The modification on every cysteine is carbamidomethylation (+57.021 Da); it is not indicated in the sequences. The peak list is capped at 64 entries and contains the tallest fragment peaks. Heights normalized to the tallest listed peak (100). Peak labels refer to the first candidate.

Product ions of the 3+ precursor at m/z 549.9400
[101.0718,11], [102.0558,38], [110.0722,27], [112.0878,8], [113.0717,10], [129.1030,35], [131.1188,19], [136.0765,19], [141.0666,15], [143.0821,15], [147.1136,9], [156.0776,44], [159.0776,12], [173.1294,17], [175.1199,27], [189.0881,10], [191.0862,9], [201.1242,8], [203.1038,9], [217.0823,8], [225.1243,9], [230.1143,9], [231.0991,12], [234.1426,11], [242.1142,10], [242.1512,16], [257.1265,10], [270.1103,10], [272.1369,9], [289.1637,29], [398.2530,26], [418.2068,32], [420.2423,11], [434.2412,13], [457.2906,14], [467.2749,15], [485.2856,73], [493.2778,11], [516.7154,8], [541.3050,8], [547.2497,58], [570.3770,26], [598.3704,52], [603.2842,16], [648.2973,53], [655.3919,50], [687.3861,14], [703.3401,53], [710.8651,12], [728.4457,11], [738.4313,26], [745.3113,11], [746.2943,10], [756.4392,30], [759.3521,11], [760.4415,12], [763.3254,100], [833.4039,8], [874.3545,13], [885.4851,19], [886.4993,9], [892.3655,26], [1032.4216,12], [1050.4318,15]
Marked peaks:
y6	763.3254
b4	485.2856
y4	547.2497
y5	648.2973
b5	598.3704
b6	655.3919
E immonium	102.0558
y3	418.2068
b7	756.4392
y2	289.1637
y1	175.1199
b3	398.2530
a5	570.3770
b7-H2O	738.4313
y7	892.3655
b8	885.4851
internal SI-CO	173.1294
internal LQ	242.1512
b4-H2O	467.2749
internal GT-H2O	141.0666
y9	1050.4318
a4	457.2906
b8-H2O++	434.2412
y7-H2O	874.3545
y9-H2O	1032.4216
internal TE	231.0991
internal GT	159.0776
Q immonium	101.0718
y6-H2O	745.3113
b4-H2O++	234.1426
a7	728.4457
y6-NH3	746.2943
internal N(+0.98)T-CO	189.0881
internal TE-CO	203.1038
y2-NH3	272.1369
y9-H2O++	516.7154
internal N(+0.98)T	217.0823
internal SI	201.1242
R-NH3 immonium	112.0878
Putative peptide: RLQSIGTEN(+0.98)TEENR
Assignment confidence: secure, 99%
PTMs: deamidation on N9; Elemental formula: C65H110N22O28; Monoisotopic mass: 1646.7860 Da; Precursor mass error: +7.4 ppm; Explained intensity: 70%; Bonds covered: 11 of 13; Protein's organism: Homo sapiens; Observed mass: 1646.798 Da

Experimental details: organism=Homo sapiens. Protease for the digest: trypsin. Fragmentation = HCD.